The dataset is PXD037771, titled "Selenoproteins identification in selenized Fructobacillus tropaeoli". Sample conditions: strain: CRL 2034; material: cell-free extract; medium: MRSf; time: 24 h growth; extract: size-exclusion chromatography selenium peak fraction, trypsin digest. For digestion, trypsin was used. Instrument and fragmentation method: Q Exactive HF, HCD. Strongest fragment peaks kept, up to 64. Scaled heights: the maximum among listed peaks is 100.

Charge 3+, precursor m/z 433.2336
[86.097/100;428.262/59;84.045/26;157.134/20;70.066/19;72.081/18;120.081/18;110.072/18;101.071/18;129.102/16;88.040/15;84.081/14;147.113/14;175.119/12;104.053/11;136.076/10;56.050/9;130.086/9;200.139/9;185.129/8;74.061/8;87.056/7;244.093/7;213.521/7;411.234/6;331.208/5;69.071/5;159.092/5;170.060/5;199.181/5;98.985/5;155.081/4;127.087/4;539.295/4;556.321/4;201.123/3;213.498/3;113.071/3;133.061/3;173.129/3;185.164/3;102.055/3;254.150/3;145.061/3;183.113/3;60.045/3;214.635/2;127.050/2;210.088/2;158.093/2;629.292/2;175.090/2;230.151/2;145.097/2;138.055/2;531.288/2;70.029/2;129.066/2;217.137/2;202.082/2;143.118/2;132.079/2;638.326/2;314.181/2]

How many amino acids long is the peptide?
12 residues long.

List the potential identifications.
ALDQSNIQPGVR (high, 99%)

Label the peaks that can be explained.
175.12 = y1 | 331.21 = y3 | 428.26 = y4 | 214.64 = y4++ | 556.32 = y5 | 185.13 = b2 | 629.29 = b6 | 158.09 = y1-NH3 | 314.18 = y3-NH3 | 411.23 = y4-NH3 | 539.30 = y5-NH3 | 157.13 = a2 | 127.09 = int. PG-CO | 155.08 = int. PG | 202.08 = int. SN | 244.09 = int. DQ | 254.15 = int. PGV | 60.05 = imm. S | 70.07 = imm. P | 72.08 = imm. V | 84.05 = imm. Q-NH3 | 86.10 = imm. L/I | 87.06 = imm. N | 88.04 = imm. D | 101.07 = imm. Q

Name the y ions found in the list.
y1, y3, y4 and y5.

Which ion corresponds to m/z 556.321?
The m/z 556.321 peak is y5, meaning the last 5 residues (QPGVR), charge 1+.

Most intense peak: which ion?
m/z: 86.097 | Ion: imm. L/I | Description: the immonium ion of leucine or isoleucine